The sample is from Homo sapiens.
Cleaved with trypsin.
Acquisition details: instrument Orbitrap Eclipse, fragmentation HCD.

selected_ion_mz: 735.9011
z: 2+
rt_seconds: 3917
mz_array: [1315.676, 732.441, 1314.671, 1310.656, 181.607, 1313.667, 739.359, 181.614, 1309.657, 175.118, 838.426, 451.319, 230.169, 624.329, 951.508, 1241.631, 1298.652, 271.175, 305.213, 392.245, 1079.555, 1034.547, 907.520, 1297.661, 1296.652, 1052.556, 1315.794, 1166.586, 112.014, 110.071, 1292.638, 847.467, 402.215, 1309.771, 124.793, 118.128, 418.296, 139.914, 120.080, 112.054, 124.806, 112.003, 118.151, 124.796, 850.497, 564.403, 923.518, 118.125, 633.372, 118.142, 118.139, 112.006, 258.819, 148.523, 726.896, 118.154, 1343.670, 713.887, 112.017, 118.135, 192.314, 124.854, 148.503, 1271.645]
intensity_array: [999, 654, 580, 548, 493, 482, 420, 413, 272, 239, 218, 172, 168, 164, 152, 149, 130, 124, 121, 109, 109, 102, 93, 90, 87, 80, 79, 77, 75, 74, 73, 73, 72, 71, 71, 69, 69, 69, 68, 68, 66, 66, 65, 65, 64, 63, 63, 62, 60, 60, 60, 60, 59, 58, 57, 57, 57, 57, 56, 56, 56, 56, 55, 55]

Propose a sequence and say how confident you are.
{"(+304.21)-SMTDVLTMLR": "99%"}

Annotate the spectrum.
{"175.12": "y1", "633.37": "y5", "732.44": "y6", "847.47": "y7", "1079.56": "y9", "392.25": "b1", "624.33": "b3", "739.36": "b4", "838.43": "b5", "951.51": "b6", "1052.56": "b7", "271.18": "y2-NH3", "402.22": "y3-NH3", "1034.55": "b7-H2O", "923.52": "a6", "726.90": "precursor-H2O²⁺", "305.21": "whole tag"}

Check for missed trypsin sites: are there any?
Missed sites: 0.

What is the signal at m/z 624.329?
m/z: 624.329 | Ion: b3 | Description: the first 3 residues (SMT), charge 1+

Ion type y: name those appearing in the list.
y1, y5, y6, y7 and y9.

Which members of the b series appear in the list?
b1, b3, b4, b5, b6 and b7.